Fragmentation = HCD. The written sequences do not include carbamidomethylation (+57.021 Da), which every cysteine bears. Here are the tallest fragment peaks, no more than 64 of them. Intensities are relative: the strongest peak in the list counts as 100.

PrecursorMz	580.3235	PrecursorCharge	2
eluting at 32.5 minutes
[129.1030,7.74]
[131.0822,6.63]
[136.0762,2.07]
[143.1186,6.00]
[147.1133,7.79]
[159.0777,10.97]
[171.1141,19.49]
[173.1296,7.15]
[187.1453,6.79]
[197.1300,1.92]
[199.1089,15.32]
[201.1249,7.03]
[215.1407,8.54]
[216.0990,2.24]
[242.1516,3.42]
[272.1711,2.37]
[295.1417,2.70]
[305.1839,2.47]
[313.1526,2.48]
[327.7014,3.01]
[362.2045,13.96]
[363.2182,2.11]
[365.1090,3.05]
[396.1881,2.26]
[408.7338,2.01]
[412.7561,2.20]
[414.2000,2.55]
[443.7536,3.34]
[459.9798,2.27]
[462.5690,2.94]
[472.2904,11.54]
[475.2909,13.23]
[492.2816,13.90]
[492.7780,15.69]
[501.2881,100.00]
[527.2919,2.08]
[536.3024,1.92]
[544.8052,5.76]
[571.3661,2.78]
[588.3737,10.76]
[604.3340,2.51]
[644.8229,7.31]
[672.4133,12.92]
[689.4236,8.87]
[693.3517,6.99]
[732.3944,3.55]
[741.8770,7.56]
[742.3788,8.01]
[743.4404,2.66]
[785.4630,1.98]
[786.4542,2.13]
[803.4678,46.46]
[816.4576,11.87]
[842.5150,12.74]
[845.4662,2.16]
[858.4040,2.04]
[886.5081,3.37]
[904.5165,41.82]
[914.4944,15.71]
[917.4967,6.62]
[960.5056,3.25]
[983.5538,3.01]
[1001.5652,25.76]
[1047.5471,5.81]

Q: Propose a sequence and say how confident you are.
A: ASPTNTLLGSAK (almost certain, 99%)

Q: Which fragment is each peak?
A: [(129.1030, "y1-H2O"), (131.0822, "a2"), (143.1186, "internal LG-CO"), (147.1133, "y1"), (159.0777, "b2"), (171.1141, "internal LG"), (187.1453, "internal TL-CO"), (197.1300, "internal TL-H2O"), (199.1089, "internal PT"), (201.1249, "y2-NH3"), (215.1407, "internal TL"), (216.0990, "internal TN"), (295.1417, "internal PTN-H2O"), (305.1839, "y3"), (313.1526, "internal PTN"), (362.2045, "y4"), (414.2000, "internal PTNT"), (443.7536, "y9-H2O(2+)"), (475.2909, "y5"), (492.2816, "y10-H2O(2+)"), (492.7780, "y10-NH3(2+)"), (501.2881, "y10(2+)"), (544.8052, "y11(2+)"), (588.3737, "y6"), (689.4236, "y7"), (785.4630, "y8-H2O"), (803.4678, "y8"), (886.5081, "y9-H2O"), (904.5165, "y9"), (983.5538, "y10-H2O"), (1001.5652, "y10")]

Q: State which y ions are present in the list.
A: y1, y3, y4, y5, y6, y7, y8, y9, y10 and y11.

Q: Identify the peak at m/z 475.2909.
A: The peak at m/z 475.2909 is assigned to y5, which represents the last 5 residues (LGSAK), charge 1+.